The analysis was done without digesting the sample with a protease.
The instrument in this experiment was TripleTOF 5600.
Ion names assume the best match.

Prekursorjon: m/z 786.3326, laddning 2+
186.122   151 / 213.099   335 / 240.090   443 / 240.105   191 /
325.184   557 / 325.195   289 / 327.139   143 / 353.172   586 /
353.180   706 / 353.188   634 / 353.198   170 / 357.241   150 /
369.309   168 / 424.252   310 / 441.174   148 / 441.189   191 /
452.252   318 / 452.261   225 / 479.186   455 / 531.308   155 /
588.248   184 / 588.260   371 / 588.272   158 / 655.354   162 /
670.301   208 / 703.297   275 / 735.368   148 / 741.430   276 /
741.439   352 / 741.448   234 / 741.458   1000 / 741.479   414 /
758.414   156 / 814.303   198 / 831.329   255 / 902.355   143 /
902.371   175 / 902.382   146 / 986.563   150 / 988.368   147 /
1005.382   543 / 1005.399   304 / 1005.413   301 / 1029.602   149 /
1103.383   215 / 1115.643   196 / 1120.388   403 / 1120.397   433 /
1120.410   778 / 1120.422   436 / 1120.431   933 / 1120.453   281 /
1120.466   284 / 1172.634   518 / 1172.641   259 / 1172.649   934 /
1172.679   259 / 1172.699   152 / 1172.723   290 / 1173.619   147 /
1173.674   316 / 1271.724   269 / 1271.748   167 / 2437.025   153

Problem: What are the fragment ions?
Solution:
  213.099 y2 +HG
  327.139 y3 +N
  441.189 y4 +N
  588.248 y5 +F
  703.297 y6 +D
  831.329 y7 +Q
  902.371 y8 +A
  1005.382 y9 +C
  1120.410 y10 +D
  240.105 b2 +[Gln->pyro-Glu]-QQ
  353.180 b3 +L
  452.252 b4 +V
  670.301 b6 +DC
  814.303 y7-NH3
  988.368 y9-NH3
  1103.383 y10-NH3
  325.184 a3
  424.252 a4

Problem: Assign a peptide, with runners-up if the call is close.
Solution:
  [Gln->pyro-Glu]-QQLVDCAQDFNNHG - high

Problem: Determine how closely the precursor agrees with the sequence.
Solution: Error +2.3 ppm vs. calculated m/z 786.3308.

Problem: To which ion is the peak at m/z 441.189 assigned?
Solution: m/z 441.189, ion y4, the last 4 residues (NNHG), charge 1+.

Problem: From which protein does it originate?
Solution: Pro-cathepsin H (CTSH, P09668), residues 167 to 180.

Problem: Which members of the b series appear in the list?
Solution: b2, b3, b4 and b6.